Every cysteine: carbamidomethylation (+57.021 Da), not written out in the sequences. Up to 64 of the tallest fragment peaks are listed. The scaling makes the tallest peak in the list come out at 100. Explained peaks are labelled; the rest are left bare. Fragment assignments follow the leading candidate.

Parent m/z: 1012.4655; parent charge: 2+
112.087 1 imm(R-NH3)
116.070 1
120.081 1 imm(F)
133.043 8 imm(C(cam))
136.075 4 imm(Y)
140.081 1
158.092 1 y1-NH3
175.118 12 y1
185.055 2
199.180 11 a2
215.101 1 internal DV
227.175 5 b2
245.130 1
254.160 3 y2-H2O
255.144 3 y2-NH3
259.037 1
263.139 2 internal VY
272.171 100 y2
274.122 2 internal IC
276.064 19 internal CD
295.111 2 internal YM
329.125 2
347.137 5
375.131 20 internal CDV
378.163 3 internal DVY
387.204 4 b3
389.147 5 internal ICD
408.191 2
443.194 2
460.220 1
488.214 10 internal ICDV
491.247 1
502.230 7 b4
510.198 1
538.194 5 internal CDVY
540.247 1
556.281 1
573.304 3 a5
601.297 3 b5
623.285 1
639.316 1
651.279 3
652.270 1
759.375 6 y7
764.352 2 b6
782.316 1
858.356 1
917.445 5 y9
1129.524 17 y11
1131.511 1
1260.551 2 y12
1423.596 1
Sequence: LICDVYMPDGTPFAGDPR
Estimated confidence: confident, 99%
Mods: only the fixed ones
Formula: C89H134N22O28S2
Calculated monoisotopic mass: 2022.9179 Da
Precursor error: -0.7 ppm
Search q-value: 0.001
Order not fixed by the main ion series: P8-D9, G10-T11, P12-D16

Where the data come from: Protein cleavage by trypsin. Run on Q Exactive. These are deconvoluted peaks, so an ion of higher charge, the precursor included, can appear at its 1+ m/z.